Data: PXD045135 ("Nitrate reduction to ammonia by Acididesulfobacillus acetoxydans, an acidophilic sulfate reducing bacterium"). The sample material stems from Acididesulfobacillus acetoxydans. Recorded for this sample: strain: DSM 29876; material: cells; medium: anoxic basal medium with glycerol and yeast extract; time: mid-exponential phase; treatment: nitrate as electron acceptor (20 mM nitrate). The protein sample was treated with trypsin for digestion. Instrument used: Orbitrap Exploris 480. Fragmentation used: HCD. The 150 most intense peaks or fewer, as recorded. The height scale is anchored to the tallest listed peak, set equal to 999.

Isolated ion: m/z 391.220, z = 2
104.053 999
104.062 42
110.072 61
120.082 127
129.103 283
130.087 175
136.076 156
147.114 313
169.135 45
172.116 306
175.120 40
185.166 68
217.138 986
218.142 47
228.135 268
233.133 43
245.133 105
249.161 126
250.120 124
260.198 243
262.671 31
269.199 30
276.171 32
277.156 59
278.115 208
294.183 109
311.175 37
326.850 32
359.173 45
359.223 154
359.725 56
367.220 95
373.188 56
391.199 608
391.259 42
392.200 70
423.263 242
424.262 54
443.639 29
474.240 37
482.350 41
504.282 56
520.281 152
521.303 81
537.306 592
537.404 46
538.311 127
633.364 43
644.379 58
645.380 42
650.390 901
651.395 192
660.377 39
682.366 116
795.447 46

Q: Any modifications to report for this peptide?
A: Negative.

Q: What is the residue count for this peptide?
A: 7 residues in total.

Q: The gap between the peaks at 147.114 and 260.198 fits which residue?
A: A difference of 113.084 is observed; it matches leucine or isoleucine (L/I), residue mass 113.084.

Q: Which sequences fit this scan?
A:
- MLGYGLK - probable

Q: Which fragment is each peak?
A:
- 104.053: imm(M)
- 129.103: y1-H2O
- 130.087: y1-NH3
- 136.076: imm(Y)
- 147.114: y1
- 217.138: a2
- 218.142: a2 iso1
- 245.133: b2
- 260.198: y2
- 278.115: int. GYG
- 391.199: int. LGYG
- 392.200: int. LGYG iso1
- 520.281: y5-NH3
- 537.306: y5
- 538.311: y5 iso1
- 633.364: y6-NH3
- 650.390: y6
- 651.395: y6 iso1

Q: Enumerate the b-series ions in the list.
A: b2.